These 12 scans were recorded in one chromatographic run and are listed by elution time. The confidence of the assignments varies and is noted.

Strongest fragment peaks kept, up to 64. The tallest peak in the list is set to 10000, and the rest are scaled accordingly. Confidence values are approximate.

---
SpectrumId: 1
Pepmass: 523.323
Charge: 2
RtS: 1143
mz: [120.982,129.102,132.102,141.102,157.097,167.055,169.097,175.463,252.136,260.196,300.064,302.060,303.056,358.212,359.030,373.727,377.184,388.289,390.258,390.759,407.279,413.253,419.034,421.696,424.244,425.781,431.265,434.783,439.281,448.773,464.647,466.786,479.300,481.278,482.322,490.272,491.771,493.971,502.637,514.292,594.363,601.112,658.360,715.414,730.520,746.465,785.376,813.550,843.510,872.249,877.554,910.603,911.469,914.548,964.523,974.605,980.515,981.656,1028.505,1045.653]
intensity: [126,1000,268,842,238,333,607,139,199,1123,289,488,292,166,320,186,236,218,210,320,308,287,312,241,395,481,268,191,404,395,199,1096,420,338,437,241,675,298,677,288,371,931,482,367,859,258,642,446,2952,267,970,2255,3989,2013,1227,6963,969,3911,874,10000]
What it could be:
  APM[+15.9949]TKIKKL (85%)
Monoisotopic mass: 1044.6365 Da; Matched intensity: 35%
Fragment annotation: 132.102: y1 | 141.102: a2 | 169.097: b2 | 252.136: b3-CH4SO | 260.196: y2 | 377.184: int. M[+15.9949]TK | 388.289: y3 | 407.279: y7-CH4SO²⁺ | 439.281: y7²⁺ | 448.773: b8-H2O²⁺ | 481.278: b5-CH4SO | 490.272: int. M[+15.9949]TKI | 594.363: b6-CH4SO | 658.360: b6 | 715.414: int. PM[+15.9949]TKIK | 730.520: y6 | 813.550: y7-CH4SO | 877.554: y7 | 910.603: y8-CH4SO | 914.548: b8 | 974.605: y8

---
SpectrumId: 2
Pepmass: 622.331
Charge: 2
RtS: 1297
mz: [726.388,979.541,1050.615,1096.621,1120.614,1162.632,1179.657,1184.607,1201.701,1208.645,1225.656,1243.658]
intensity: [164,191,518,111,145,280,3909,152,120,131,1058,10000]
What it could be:
  RPASSQVPRVM[+15.9949] (60%)
Fragment annotation: 726.388: b7 | 979.541: b9 | 1243.658: precursor

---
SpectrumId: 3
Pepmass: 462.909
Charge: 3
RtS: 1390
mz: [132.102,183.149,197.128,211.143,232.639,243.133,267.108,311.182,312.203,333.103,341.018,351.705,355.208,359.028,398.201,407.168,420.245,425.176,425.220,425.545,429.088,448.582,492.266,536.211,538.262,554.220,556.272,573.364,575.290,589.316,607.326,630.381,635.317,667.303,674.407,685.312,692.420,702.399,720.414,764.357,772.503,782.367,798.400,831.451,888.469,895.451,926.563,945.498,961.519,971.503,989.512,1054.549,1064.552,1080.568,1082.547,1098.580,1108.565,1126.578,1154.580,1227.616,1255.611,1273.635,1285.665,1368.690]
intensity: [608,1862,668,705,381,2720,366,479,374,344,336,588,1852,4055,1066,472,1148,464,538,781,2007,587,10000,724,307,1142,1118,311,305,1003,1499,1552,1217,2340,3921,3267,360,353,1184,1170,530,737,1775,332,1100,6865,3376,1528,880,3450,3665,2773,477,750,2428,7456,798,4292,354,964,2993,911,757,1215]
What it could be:
  TPRHPLEGTHEL (99%)
Monoisotopic mass: 1385.7052 Da; Matched intensity: 66%; Protein: Zinc finger CCCH domain-containing protein 7A (ZC3H7A, Q8IWR0)
Fragment annotation: 132.102: y1 | 183.149: int. PL-CO | 211.143: int. PL | 243.133: y2-H2O | 267.108: int. HE | 351.705: b6²⁺ | 355.208: b3 | 398.201: y3 | 425.176: int. EGTH | 492.266: b4 | 538.262: y5-H2O | 556.272: y5 | 589.316: b5 | 635.317: int. PLEGTH | 667.303: y6-H2O | 674.407: a6 | 685.312: y6 | 702.399: b6 | 798.400: y7 | 831.451: b7 | 888.469: b8 | 895.451: y8 | 961.519: a9 | 971.503: b9-H2O | 989.512: b9 | 1098.580: a10 | 1108.565: b10-H2O | 1126.578: b10 | 1227.616: a11 | 1255.611: b11 | 1285.665: y11

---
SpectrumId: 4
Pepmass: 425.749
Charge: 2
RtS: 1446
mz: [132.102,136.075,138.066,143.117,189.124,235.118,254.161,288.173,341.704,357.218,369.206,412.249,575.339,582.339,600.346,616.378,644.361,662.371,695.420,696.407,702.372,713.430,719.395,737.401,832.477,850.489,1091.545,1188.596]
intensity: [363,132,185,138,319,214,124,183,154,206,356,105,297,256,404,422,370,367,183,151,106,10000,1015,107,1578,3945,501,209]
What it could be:
  HPRIASGL (90%)
Monoisotopic mass: 849.4821 Da; Matched intensity: 83%; Protein: Glutathione S-transferase 3, mitochondrial (MGST3, O14880)
Fragment annotation: 132.102: y1 | 189.124: y2 | 235.118: b2 | 254.161: int. PR | 288.173: b5²⁺ | 357.218: y7²⁺ | 575.339: b5 | 582.339: int. PRIASG | 616.378: y6 | 644.361: b6-H2O | 662.371: b6 | 695.420: y7-H2O | 696.407: y7-NH3 | 702.372: b7-NH3 | 713.430: y7 | 719.395: b7 | 850.489: precursor

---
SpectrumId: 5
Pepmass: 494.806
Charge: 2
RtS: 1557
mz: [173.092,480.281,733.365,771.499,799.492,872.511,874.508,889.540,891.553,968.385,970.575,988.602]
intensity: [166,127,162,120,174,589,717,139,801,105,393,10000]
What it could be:
  PVRRPPLPG (90%)
Monoisotopic mass: 987.5978 Da; Matched intensity: 84%; Protein: Transmembrane protease serine 7 (TMPRSS7, Q7RTY8)
Fragment annotation: 173.092: y2 | 480.281: y5 | 799.492: b7-NH3 | 891.553: y8 | 988.602: precursor

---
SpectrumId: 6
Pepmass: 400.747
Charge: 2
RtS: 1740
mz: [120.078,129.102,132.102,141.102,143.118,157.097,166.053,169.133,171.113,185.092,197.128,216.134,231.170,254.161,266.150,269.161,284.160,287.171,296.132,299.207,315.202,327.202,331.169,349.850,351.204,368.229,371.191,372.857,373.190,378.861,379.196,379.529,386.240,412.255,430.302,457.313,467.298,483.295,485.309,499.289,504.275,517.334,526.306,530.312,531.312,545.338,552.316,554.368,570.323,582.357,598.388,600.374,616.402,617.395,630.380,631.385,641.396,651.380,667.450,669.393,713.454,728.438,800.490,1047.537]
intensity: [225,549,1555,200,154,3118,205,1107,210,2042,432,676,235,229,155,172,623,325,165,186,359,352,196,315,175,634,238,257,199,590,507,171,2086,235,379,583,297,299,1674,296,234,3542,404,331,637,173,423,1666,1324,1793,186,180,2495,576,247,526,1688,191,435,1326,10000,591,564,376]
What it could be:
  SPVSKAVL (98%)
Monoisotopic mass: 799.4804 Da; Matched intensity: 73%; Protein: Disks large homolog 1 (DLG1, Q12959)
Fragment annotation: 132.102: y1 | 143.118: int. AV-CO | 157.097: a2 | 169.133: int. PV-CO | 171.113: int. AV | 185.092: b2 | 197.128: int. PV | 216.134: int. SK | 231.170: y2 | 266.150: b3-H2O | 269.161: int. SKA-H2O | 284.160: b3 | 287.171: int. SKA | 299.207: int. KAV | 315.202: int. VSK | 371.191: b4 | 386.240: int. VSKA | 412.255: int. PVSK | 430.302: y4 | 483.295: int. PVSKA | 499.289: b5 | 517.334: y5 | 552.316: b6-H2O | 570.323: b6 | 582.357: int. PVSKAV | 598.388: y6-H2O | 616.402: y6 | 641.396: a7 | 651.380: b7-H2O | 669.393: b7 | 713.454: y7 | 800.490: precursor

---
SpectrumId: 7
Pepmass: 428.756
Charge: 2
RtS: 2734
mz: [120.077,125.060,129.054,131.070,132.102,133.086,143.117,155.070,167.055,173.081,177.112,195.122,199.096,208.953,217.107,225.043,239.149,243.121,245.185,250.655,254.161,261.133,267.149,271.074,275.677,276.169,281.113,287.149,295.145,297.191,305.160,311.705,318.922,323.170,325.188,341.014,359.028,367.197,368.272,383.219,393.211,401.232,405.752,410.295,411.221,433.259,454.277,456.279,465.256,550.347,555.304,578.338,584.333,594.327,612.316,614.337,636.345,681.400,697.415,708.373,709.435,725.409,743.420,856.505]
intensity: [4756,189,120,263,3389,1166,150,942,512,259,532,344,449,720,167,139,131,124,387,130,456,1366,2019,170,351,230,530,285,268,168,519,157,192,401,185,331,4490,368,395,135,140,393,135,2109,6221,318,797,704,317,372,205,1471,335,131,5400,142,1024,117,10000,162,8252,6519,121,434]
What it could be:
  FPRPGGLL (85%)
Monoisotopic mass: 855.4967 Da; Matched intensity: 44%; Protein: Decreased expression in renal and prostate cancer protein (DERPC, P0CG12)
Fragment annotation: 132.102: y1 | 245.185: y2 | 325.188: int. PGGL | 383.219: b3-H2O | 401.232: b3 | 456.279: y5 | 465.256: int. PRPGG | 555.304: b5 | 578.338: int. PRPGGL | 697.415: a7 | 708.373: b7-NH3 | 709.435: y7 | 725.409: b7 | 856.505: precursor

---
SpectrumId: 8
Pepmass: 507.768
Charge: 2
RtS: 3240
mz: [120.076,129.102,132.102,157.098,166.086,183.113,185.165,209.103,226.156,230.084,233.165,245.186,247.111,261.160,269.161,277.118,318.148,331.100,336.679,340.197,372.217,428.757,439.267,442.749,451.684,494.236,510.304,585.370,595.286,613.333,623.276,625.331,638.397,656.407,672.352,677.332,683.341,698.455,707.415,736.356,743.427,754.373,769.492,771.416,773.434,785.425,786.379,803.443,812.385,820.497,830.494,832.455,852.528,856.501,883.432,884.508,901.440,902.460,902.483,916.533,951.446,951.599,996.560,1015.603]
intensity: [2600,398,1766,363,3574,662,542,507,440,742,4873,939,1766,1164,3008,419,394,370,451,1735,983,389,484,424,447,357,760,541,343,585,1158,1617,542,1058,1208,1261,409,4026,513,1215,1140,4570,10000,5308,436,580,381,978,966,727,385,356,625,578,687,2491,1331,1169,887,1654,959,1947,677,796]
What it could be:
  LFEDAVAHI (99%)
Monoisotopic mass: 1013.5182 Da; Matched intensity: 27%; Protein: Dynein axonemal heavy chain 17 (DNAH17, Q9UFH2)
Fragment annotation: 132.102: y1 | 233.165: a2 | 261.160: b2 | 269.161: y2 | 340.197: y3 | 439.267: y4 | 510.304: y5 | 625.331: y6 | 736.356: y7-H2O | 754.373: y7 | 883.432: b8 | 901.440: y8

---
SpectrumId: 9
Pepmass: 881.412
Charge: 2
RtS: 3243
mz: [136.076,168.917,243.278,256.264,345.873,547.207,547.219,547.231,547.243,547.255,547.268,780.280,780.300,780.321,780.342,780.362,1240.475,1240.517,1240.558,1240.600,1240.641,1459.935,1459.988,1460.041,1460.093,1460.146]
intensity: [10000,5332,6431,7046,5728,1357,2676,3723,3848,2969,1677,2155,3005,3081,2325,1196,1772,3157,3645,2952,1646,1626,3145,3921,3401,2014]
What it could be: not identified

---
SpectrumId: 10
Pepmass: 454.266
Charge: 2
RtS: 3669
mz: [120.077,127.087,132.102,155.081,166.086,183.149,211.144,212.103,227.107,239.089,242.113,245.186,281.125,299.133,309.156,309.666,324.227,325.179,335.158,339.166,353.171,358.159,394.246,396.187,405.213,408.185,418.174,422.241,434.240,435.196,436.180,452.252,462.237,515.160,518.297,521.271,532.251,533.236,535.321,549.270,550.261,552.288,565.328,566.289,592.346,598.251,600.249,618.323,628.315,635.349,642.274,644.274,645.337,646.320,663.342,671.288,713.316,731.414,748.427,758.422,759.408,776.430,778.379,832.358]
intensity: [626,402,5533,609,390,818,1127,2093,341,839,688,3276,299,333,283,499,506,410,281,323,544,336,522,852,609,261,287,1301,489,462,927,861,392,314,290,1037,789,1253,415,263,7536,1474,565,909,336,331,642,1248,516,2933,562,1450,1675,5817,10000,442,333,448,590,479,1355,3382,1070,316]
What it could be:
  GPSPNPLIL (95%)
Monoisotopic mass: 906.5175 Da; Matched intensity: 73%; Protein: Mediator of RNA polymerase II transcription subunit 24 (MED24, O75448)
Fragment annotation: 127.087: a2 | 132.102: y1 | 155.081: b2 | 183.149: int. PL-CO | 211.144: int. PL | 212.103: int. PN | 242.113: b3 | 245.186: y2 | 281.125: int. SPN-H2O | 299.133: int. SPN | 309.156: int. PNP | 324.227: int. PLI | 339.166: b4 | 396.187: int. PSPN | 422.241: int. PNPL | 435.196: b5-H2O | 436.180: b5-NH3 | 532.251: b6-H2O | 533.236: b6-NH3 | 535.321: int. PNPLI | 550.261: b6 | 635.349: a7 | 645.337: b7-H2O | 646.320: b7-NH3 | 663.342: b7 | 758.422: b8-H2O | 759.408: b8-NH3 | 776.430: b8

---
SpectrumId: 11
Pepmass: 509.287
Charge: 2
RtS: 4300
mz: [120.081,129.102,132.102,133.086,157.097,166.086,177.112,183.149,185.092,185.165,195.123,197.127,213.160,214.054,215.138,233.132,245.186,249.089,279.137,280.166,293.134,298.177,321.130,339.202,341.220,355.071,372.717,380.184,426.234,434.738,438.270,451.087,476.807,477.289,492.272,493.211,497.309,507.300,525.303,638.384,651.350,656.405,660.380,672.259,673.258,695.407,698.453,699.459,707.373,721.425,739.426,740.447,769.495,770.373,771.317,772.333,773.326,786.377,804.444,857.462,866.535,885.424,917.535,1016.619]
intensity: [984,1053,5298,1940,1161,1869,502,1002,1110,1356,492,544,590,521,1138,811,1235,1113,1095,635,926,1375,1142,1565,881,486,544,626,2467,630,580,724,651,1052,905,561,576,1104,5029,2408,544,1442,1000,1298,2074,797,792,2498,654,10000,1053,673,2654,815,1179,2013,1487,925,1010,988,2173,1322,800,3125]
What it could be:
  SPLQVITM[+15.9949]L (98%)
Monoisotopic mass: 1016.5576 Da; Matched intensity: 44%; Protein: Guanylate cyclase soluble subunit alpha-1 (GUCY1A1, Q02108)
Fragment annotation: 132.102: y1 | 157.097: a2 | 185.092: b2 | 215.138: y2-CH4SO | 279.137: y2 | 280.166: b3-H2O | 298.177: b3 | 339.202: int. PLQ | 341.220: int. LQV | 380.184: y3 | 426.234: b4 | 438.270: int. PLQV | 477.289: precursor-CH4SO²⁺ | 497.309: a5 | 525.303: b5 | 638.384: b6 | 721.425: b7-H2O | 866.535: y8-CH4SO

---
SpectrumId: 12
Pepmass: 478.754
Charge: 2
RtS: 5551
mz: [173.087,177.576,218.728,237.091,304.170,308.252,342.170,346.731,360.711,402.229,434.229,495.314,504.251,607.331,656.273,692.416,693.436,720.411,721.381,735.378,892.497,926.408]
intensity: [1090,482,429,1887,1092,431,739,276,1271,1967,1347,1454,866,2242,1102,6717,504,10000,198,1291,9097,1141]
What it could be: no peptide assigned

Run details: The biological material was derived from Homo sapiens. Cryomilled cell lysis, HLA-I immunoaffinity purification with W6/32, acid elution, RP-HPLC fractionation pooled into 9 pools, iRT peptides spiked; DDA LC-MS/MS on Q Exactive Plus. Recorded for this sample: strain: C1R.B*07:02; material: B-lymphoblastoid cells; genotype: transfected with HLA-B*07:02; treatment: uninfected; extract: HLA class I peptides immunopurified with W6/32 antibody; fraction: pool 2. Protease: none.